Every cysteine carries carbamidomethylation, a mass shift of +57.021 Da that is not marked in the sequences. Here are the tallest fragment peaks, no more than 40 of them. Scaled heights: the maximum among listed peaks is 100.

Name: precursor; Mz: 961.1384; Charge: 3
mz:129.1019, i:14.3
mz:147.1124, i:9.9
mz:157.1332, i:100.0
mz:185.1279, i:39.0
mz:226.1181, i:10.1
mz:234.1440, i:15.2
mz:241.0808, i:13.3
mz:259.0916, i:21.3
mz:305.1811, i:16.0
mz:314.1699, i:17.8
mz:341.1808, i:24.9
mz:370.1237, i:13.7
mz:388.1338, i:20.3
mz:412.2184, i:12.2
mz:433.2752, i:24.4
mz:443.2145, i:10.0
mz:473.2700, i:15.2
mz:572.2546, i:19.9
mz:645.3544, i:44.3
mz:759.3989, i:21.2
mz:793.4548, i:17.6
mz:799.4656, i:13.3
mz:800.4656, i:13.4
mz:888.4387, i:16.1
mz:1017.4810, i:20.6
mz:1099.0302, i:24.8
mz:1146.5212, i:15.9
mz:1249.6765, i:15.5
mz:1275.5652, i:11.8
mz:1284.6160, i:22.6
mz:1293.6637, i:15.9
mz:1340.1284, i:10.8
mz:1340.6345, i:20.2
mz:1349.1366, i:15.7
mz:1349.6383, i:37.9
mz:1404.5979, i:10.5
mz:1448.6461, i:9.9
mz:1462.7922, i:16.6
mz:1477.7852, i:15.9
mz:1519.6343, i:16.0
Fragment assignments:
147.1124  y1
234.1440  y2
305.1811  y3
433.2752  y4
645.3544  y6
759.3989  y7
888.4387  y8
1017.4810  y9
1146.5212  y10
1275.5652  y11
1404.5979  y12
1519.6343  y13
1099.0302  y19++
1284.6160  y22++
1349.1366  y23++
185.1279  b2
314.1699  b3
443.2145  b4
572.2546  b5
1249.6765  b11
1477.7852  b13
129.1019  y1-H2O
1340.1284  y23-H2O++
1340.6345  y23-NH3++
157.1332  a2
241.0808  internal EE-H2O
259.0916  internal EE
341.1808  internal PDK
370.1237  internal EEE-H2O
388.1338  internal EEE
412.2184  internal PDKA
1349.6383  y23++ isotope
Likeliest peptide: AIEEELPRTPLLDEEEEENPDKASK (0.99)
Precursor mass error: +2.0 ppm
Explained intensity: 86%
Protein: Plasma membrane calcium-transporting ATPase 4 (ATP2B4, P23634)
Location: 1173-1197
Taxon: Homo sapiens
Measured neutral mass: 2880.393 Da

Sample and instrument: Sample source (organism): Homo sapiens. Sample details: clinical group: histologically normal; time: fetal; material: testis; extract: basic reversed-phase peptide fractionation; method: basic reversed-phase fractionation, LTQ Orbitrap Elite; fraction: 29. Fragmented using HCD.